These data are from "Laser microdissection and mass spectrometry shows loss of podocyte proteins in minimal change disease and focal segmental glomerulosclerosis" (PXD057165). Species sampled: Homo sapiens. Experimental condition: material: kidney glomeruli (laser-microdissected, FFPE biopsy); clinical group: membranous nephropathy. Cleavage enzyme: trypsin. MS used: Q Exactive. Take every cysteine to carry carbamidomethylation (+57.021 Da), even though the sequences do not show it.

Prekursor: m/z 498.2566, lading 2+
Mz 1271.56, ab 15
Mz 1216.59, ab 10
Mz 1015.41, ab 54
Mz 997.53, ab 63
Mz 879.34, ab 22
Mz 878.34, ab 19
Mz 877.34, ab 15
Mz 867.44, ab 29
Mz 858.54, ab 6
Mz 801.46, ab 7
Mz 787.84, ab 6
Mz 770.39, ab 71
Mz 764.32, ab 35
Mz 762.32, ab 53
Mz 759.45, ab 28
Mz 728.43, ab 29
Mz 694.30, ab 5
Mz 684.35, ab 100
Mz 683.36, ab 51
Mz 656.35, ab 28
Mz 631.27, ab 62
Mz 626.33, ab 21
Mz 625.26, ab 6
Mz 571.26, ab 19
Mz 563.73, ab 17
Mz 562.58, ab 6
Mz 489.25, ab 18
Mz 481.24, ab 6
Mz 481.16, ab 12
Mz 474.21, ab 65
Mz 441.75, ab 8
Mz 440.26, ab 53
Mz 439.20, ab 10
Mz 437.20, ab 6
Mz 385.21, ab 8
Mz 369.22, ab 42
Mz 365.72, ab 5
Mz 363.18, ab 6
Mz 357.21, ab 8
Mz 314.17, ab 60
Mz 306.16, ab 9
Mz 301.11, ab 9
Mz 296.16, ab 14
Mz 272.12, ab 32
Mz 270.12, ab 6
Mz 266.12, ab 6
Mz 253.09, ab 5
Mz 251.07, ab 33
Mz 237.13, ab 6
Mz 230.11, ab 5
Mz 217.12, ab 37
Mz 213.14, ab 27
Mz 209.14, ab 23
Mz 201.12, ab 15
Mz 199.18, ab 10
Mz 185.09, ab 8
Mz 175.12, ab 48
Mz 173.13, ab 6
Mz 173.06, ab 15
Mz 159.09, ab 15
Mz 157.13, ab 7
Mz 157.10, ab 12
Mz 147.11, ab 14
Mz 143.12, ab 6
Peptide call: AGPSGWAPPR (high)
Molecular formula: C45H66N14O12
Calculated mass: 994.4985 Da
Precursor error: +0.2 ppm
Bond coverage: 7 of 9
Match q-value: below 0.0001
Organism: Homo sapiens
Order not fixed by the main ion series: A1-G2
Assigned peaks:
imm W	159.09
y1	175.12
y3	369.22
y4	440.26
precursor-H2O++	489.25
y5	626.33
y6	683.36
y7	770.39
y8	867.44